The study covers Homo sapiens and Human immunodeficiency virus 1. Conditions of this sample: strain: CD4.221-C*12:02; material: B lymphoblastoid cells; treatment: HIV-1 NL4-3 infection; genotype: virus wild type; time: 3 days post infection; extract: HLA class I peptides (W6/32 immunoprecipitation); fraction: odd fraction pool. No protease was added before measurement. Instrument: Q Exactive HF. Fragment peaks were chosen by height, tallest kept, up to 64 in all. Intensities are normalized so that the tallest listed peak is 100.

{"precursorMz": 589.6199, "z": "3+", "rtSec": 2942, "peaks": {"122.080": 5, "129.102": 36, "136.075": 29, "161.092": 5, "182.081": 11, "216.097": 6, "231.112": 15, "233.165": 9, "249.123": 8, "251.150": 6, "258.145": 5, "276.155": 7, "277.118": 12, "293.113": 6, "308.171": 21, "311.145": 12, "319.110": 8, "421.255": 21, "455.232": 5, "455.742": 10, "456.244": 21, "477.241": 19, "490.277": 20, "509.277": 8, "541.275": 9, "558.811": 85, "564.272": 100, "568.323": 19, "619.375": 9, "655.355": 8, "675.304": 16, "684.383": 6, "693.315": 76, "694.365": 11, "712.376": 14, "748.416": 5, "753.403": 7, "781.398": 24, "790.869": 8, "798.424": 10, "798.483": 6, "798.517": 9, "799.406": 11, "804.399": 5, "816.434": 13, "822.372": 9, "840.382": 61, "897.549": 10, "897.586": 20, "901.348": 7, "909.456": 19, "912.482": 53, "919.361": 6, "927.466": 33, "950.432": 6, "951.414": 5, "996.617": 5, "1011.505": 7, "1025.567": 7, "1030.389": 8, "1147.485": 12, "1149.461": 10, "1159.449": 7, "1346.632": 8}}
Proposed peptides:
1. AVHLFSGSQFESSRSGA [99%]
Modified residues: none
Elemental formula: C76H115N23O26
Monoisotopic mass: 1765.8384 Da
Precursor error: -0.3 ppm
Share of listed intensity explained: 49%
From protein: Disintegrin and metalloproteinase domain-containing protein 22 (ADAM22, Q9P0K1)
Protein's organism: Homo sapiens
Ion assignments:
216.097	y3-H2O
249.123	int. FE-CO
251.150	int. HL
277.118	int. FE
308.171	b3
421.255	b4
455.232	b9-H2O++
477.241	y5
564.272	y6
568.323	b5
655.355	b6
675.304	y7-H2O
684.383	a7
693.315	y7
694.365	b7-H2O
712.376	b7
781.398	b8-H2O
799.406	b8
822.372	y8-H2O
840.382	y8
909.456	b9-H2O
927.466	b9
950.432	y9-H2O
951.414	y9-NH3